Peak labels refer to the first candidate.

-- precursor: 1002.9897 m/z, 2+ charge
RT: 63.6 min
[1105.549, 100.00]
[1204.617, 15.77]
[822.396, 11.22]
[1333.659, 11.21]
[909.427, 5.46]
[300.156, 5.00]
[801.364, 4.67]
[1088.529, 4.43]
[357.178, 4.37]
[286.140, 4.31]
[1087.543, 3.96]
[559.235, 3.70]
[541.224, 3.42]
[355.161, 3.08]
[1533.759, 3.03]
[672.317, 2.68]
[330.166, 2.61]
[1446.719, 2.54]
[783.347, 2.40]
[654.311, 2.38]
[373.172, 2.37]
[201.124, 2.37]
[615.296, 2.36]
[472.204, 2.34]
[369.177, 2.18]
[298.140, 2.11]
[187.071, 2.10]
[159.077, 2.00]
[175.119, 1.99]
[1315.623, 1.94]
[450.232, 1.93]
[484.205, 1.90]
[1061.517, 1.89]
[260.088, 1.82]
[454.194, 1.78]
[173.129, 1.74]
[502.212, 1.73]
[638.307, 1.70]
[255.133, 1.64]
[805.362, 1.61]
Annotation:
y(11): 1105.549
y(12): 1204.617
y(8): 822.396
y(13): 1333.659
y(9): 909.427
b(3): 300.156
b(8): 801.364
y(11)-NH3: 1088.529
b(4): 357.178
LGD internal: 286.140
y(11)-H2O: 1087.543
b(6): 559.235
b(6)-H2O: 541.224
b(7): 672.317
SLQ[Deamidated] internal: 330.166
b(8)-H2O: 783.347
b(7)-H2O: 654.311
LGDS internal: 373.172
SL internal: 201.124
b(5): 472.204
b(2): 187.071
a(2): 159.077
y(1): 175.119
y(4): 450.232
GDS internal: 260.088
b(5)-H2O: 454.194
SL-CO internal: 173.129
y(6): 638.307
y(8)-NH3: 805.362
Interpretation: DALGDSLQ[Deamidated]VPVSPSSTTSSR, 99%
PTMs: deamidation on Q8; Molecular formula: C82H137N23O35; Calculated mass: 2003.9647 Da; Error: +0.1 ppm; Backbone bonds with an ion: 13 of 19; Protein match: PALM2-AKAP2 fusion protein (PALM2AKAP2, Q9Y2D5); Location: 372-391; Precursor neutral mass: 2003.965 Da

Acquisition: The biological source of the sample is Homo sapiens. Peptides were produced with trypsin as the protease. Fragmentation method: HCD.